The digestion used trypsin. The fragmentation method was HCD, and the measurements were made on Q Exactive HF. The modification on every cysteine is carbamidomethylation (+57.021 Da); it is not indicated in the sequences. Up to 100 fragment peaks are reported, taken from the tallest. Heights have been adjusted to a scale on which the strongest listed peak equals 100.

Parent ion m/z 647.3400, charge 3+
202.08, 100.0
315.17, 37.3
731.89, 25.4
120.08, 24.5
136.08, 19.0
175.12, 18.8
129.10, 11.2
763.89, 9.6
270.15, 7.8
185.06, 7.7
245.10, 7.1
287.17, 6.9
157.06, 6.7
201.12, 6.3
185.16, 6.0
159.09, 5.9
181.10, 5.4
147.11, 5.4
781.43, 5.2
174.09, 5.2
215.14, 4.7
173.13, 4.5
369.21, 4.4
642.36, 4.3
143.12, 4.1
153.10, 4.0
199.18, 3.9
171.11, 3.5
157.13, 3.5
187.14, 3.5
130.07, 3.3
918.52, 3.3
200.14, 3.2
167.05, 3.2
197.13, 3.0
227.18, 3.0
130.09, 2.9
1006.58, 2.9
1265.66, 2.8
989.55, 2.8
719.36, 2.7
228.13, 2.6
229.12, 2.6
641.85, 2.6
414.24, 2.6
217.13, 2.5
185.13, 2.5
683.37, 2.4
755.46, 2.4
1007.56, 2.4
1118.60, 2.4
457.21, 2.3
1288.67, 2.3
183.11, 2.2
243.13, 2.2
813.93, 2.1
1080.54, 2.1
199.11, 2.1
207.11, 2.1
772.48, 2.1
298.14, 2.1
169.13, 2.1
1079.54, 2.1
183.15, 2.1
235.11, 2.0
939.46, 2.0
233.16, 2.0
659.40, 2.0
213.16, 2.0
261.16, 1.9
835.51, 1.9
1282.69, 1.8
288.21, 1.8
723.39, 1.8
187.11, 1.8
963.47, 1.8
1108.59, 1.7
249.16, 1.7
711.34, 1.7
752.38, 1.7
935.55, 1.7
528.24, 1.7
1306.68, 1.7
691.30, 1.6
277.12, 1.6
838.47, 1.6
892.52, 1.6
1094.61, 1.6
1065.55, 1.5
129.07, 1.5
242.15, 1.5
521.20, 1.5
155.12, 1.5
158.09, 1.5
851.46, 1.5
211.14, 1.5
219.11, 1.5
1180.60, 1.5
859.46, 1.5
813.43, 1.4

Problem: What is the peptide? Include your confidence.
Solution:
* SNIVPM[Oxidation]FEAYITNLRR	99%

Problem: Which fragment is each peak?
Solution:
  175.12 y1
  659.40 y5
  772.48 y6
  1006.58 y8
  1282.69 y10
  641.85 y10^2
  763.89 y12^2
  813.43 y13^2
  202.08 b2
  315.17 b3
  414.24 b4
  158.09 y1-NH3
  642.36 y5-NH3
  918.52 y7-NH3
  989.55 y8-NH3
  1118.60 y9-NH3
  1265.66 y10-NH3
  731.89 y12-CH4SO^2
  781.43 y13-CH4SO^2
  185.06 b2-NH3
  298.14 b3-NH3
  174.09 a2
  287.17 a3
  169.13 int(VP-CO)
  185.16 int(IV-CO)
  187.14 int(IT-CO)
  197.13 int(VP)
  200.14 int(NI-CO)
  207.11 int(AY-CO)
  213.16 int(IV)
  215.14 int(IT)
  228.13 int(NI)
  235.11 int(AY)
  245.10 int(PM[Oxidation])
  277.12 int(FE)
  521.20 int(PM[Oxidation]FE)
  120.08 immonium F
  136.08 immonium Y
  813.93 y13^2+i